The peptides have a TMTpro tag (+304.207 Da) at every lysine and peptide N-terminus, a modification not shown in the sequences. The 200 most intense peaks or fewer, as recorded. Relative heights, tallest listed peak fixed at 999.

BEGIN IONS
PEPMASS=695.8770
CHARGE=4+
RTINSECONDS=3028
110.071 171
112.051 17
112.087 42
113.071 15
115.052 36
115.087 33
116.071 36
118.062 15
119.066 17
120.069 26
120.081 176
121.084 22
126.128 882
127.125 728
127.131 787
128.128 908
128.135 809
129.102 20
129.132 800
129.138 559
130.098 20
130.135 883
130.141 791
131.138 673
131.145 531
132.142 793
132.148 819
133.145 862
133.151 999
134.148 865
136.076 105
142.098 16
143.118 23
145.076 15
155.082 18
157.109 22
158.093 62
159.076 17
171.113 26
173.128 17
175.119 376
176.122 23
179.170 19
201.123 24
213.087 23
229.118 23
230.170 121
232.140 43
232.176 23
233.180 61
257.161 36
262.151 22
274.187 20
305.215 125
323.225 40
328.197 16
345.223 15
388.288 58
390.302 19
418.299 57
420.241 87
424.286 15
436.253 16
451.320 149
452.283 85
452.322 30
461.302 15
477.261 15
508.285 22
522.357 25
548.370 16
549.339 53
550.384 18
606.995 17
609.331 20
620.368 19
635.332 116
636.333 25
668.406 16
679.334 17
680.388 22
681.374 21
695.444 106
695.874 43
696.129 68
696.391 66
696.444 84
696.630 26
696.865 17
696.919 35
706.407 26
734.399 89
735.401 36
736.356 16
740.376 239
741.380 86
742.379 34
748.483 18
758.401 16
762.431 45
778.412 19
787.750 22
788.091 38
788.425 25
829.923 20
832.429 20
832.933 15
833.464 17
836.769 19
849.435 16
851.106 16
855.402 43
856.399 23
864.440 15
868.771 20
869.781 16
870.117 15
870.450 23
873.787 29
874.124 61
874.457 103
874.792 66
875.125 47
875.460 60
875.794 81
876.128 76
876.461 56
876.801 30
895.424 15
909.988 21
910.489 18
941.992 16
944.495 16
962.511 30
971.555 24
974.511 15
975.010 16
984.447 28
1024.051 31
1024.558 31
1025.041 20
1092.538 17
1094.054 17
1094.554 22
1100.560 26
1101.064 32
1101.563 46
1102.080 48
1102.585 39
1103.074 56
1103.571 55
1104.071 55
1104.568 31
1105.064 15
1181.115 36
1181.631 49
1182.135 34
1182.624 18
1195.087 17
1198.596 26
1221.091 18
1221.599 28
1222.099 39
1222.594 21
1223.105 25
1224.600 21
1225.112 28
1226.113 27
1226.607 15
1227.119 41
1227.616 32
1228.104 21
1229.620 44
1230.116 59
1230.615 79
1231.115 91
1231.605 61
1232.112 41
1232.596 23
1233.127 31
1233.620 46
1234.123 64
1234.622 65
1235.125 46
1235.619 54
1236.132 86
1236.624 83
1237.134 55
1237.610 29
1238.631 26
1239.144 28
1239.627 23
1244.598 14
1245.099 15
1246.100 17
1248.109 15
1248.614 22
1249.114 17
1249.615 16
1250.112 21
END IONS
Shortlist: {"DGTGVVEFVRKEDMTYAVR": "99%"}
Modifications: only the fixed ones | Formula: C110[13C]14H200N28[15N]4O37S | Error: -1.3 ppm | Share of listed intensity explained: 76% | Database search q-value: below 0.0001 | Source protein: Serine/arginine-rich splicing factor 1 (SRSF1, Q07955) | Order not fixed by the main ion series: F8-K11
Ion assignments: 112.087 imm R-17, 120.081 imm F, 121.084 imm F 13C, 126.128 tag reporter, 127.125 tag reporter, 127.131 tag reporter, 128.128 tag reporter, 128.135 tag reporter, 129.132 tag reporter, 129.138 tag reporter, 130.135 tag reporter, 130.141 tag reporter, 131.138 tag reporter, 131.145 tag reporter, 132.142 tag reporter, 132.148 tag reporter, 133.145 tag reporter, 133.151 tag reporter, 134.148 tag reporter, 136.076 imm Y, 143.118 AV-28 internal, 157.109 y1-18, 158.093 y1-17, 159.076 GT internal, 171.113 AV internal, 175.119 y1, 176.122 y1 13C, 201.123 VE-28 internal, 229.118 VE internal, 257.161 y2-17, 274.187 y2, 305.215 cleaved tag, 328.197 y3-17, 345.223 y3, 420.241 b1, 477.261 b2, 508.285 y4, 606.995 y12^3+, 609.331 y5, 635.332 b4, 636.333 b4 13C, 695.874 p^4+, 696.129 p^4+ 13C, 706.407 a5, 734.399 b5, 735.401 b5 13C, 740.376 y6, 741.380 y6 13C, 742.379 y6 13C2, 758.401 b15^3+, 778.412 y10-17^2+, 787.750 y18^3+, 788.091 y18^3+ 13C, 788.425 y18^3+ 13C2, 833.464 b6, 855.402 y7, 856.399 y7 13C, 909.988 y12^2+, 910.489 y12^2+ 13C, 944.495 b7-18, 962.511 b7, 974.511 y13^2+, 975.010 y13^2+ 13C, 984.447 y8, 1024.051 y14^2+, 1024.558 y14^2+ 13C, 1102.080 y16^2+, 1102.585 y16^2+ 13C, 1181.115 y18^2+

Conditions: The sample was prepared from Homo sapiens. Sample conditions: strain: LNCaP; material: nuclear lysate. Proteins were subjected to digestion with trypsin. Measured on Orbitrap Exploris 480 (HCD).